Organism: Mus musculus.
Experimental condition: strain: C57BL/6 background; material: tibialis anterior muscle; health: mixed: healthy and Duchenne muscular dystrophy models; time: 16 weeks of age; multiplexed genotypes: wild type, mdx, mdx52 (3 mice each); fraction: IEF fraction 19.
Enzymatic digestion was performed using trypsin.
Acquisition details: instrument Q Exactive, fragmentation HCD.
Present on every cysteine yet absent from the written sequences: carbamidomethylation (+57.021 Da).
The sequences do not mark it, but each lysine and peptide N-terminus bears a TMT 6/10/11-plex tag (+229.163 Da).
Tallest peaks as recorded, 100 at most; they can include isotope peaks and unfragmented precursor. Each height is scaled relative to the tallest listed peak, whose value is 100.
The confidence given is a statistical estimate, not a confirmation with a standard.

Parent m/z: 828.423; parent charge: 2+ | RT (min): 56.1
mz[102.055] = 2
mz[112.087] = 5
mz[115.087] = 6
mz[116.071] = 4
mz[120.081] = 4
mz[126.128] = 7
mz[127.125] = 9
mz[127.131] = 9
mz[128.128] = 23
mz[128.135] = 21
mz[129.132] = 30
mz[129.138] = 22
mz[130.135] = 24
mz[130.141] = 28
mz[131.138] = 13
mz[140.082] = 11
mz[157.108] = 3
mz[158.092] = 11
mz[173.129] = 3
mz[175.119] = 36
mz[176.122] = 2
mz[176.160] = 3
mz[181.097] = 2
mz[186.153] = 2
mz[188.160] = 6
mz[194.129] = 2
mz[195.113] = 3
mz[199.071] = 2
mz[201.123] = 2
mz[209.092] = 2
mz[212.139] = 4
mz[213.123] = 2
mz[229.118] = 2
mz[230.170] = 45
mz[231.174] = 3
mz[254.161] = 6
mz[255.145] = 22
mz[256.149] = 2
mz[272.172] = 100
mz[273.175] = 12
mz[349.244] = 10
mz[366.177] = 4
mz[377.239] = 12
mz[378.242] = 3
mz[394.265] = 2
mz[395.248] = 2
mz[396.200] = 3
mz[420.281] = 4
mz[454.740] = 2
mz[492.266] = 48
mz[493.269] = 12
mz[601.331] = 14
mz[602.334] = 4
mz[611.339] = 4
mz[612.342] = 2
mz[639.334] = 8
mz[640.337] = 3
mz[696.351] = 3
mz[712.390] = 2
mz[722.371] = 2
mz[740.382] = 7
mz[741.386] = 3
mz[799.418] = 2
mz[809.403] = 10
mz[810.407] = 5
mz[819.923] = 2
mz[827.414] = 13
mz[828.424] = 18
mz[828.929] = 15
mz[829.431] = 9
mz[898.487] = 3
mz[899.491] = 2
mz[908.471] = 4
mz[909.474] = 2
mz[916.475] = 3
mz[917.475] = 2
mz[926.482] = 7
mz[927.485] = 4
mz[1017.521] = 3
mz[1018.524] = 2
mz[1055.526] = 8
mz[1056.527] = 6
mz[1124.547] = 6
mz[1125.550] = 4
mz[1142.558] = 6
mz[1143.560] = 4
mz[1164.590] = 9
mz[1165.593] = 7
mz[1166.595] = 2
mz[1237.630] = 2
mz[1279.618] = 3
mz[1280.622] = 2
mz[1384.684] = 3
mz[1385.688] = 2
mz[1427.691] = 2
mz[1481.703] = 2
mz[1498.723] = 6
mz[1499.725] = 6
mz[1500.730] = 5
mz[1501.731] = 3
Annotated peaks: 175.12 y1 | 272.17 y2 | 601.33 y5 | 916.48 y8 | 1017.52 y9 | 1164.59 y10 | 1279.62 y11 | 377.24 b1 | 492.27 b2 | 639.33 b3 | 740.38 b4 | 926.48 b6 | 1055.53 b7 | 1142.56 b8 | 1384.68 b10 | 157.11 y1-18 | 158.09 y1-17 | 254.16 y2-18 | 255.15 y2-17 | 722.37 b4-18 | 809.40 b5-18 | 908.47 b6-18 | 1124.55 b8-18 | 1237.63 b9-18 | 349.24 a1 | 611.34 a3 | 712.39 a4 | 898.49 a6 | 828.42 prec^2 | 173.13 SI-28 internal | 201.12 SI internal | 229.12 VE internal | 102.06 E immonium | 112.09 R-17 immonium | 120.08 F immonium | 230.17 cleaved tag | 126.13 reporter ion | 127.13 reporter ion | 127.13 reporter ion | 128.13 reporter ion | 128.14 reporter ion | 129.13 reporter ion | 129.14 reporter ion | 130.14 reporter ion | 130.14 reporter ion | 131.14 reporter ion | 176.12 y1 M+1 | 231.17 cleaved tag M+1 | 256.15 y2-17 M+1 | 273.18 y2 M+1 | 378.24 b1 M+1 | 493.27 b2 M+1 | 602.33 y5 M+1 | 612.34 a3 M+1 | 640.34 b3 M+1 | 741.39 b4 M+1 | 810.41 b5-18 M+1 | 828.93 prec^2 M+1 | 829.43 prec^2 M+2 | 899.49 a6 M+1 | 909.47 b6-18 M+1 | 917.48 y8 M+1 | 927.49 b6 M+1 | 1018.52 y9 M+1 | 1056.53 b7 M+1 | 1125.55 b8-18 M+1 | 1143.56 b8 M+1 | 1165.59 y10 M+1 | 1166.60 y10 M+2 | 1280.62 y11 M+1 | 1385.69 b10 M+1
Proposed sequence: FDFTSVESIEPR (high, 90%)
Molecular formula: C72[13C]4H115N16[15N]O24 | Theoretical neutral mass: 1654.8405 Da | Explained intensity: 87% | Backbone bonds with an ion: 9 of 11 | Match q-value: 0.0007 | Protein match: Adhesion G protein-coupled receptor E5 (Adgre5, Q9Z0M6) | Taxon: Mus musculus | Neutral mass: 1654.831 Da